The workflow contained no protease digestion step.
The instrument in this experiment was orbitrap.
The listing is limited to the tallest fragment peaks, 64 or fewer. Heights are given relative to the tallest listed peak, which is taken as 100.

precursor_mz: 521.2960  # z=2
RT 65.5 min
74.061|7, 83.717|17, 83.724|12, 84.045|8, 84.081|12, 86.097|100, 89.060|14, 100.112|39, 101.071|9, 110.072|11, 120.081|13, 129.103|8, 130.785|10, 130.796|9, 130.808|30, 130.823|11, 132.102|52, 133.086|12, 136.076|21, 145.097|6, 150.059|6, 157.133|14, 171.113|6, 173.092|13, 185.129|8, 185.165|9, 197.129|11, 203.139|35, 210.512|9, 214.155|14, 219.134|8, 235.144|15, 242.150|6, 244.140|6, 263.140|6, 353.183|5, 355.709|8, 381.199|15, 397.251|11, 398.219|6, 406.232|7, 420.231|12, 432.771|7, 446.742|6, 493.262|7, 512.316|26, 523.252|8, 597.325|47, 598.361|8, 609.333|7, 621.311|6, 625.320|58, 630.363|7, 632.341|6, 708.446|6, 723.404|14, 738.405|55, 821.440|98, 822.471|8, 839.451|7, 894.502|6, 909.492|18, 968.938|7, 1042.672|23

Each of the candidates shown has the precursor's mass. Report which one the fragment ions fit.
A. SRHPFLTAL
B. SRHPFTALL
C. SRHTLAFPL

The peptide is SRHPFLTAL (A). How many b and y ions does each candidate match? 8 for A, 4 for B and 3 for C.

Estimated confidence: high, 99%
Marked peaks: 86.097: imm. L/I | 821.440: b7-H2O | 625.320: b5 | 738.405: b6 | 132.102: y1 | 597.325: a5 | 203.139: y2 | 381.199: b3 | 173.092: int(TA) | 120.081: imm. F | 420.231: b7²⁺ | 110.072: imm. H | 185.129: y2-H2O | 839.451: b7 | 74.061: imm. T | 244.140: b2 | 446.742: b8-H2O²⁺ | 145.097: int(TA-CO)